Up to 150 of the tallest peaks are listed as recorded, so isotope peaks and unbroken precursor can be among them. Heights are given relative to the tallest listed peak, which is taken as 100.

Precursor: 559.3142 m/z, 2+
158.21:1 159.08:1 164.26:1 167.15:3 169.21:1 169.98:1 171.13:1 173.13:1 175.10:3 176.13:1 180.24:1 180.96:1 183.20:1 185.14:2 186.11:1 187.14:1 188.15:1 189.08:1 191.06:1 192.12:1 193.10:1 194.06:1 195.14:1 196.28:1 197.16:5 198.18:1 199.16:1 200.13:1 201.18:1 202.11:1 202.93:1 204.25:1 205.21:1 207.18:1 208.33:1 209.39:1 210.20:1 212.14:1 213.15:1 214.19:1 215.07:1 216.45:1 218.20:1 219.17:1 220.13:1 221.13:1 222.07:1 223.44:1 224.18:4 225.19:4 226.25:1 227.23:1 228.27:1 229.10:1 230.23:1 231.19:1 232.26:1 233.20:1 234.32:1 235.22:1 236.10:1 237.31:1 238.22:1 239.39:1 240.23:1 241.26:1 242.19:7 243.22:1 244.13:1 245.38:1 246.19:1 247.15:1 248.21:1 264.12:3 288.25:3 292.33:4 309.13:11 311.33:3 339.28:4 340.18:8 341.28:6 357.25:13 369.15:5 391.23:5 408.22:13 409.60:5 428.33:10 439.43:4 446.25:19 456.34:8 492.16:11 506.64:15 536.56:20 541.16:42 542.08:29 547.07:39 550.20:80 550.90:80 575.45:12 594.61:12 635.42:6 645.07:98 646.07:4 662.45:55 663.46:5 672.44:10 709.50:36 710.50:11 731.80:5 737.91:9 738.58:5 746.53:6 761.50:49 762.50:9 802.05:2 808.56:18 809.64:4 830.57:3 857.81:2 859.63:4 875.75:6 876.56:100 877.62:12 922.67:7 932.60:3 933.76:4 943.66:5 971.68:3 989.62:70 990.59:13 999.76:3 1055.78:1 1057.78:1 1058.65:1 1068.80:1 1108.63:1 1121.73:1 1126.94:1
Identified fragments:
- 175.10: y1 +R
- 288.25: y2 +I
- 446.25: y4 +GT
- 575.45: y5 +E
- 662.45: y6 +S
- 761.50: y7 +V
- 876.56: y8 +D
- 989.62: y9 +L
- 242.19: b2 +KL
- 357.25: b3 +D
- 456.34: b4 +V
- 672.44: b6 +SE
- 830.57: b8 +GT
- 943.66: b9 +I
- 971.68: y9-H2O
- 224.18: b2-H2O
- 225.19: b2-NH3
- 339.28: b3-H2O
- 340.18: b3-NH3
- 439.43: b4-NH3
- 428.33: a4 or y4-H2O
- 550.20: parent-H2O 2+
- 663.46: y6 isotope
- 762.50: y7 isotope
- 877.62: y8 isotope
- 990.59: y9 isotope
Candidate: KLDVSEGTIR [0.99]
Elemental formula: C47H84N14O17
Calculated monoisotopic mass: 1116.6139 Da
Precursor error: -0.0 ppm
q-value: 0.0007
Organism: Staphylococcus aureus
Order not fixed by the main ion series: G7-T8

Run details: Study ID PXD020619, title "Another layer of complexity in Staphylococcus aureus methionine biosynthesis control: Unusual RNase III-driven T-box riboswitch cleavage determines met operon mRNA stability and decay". Organism of origin: Staphylococcus aureus subsp. aureus str. Newman. The peptides result from digestion with trypsin. Fragment masses are of low resolution, good to about 0.5 m/z.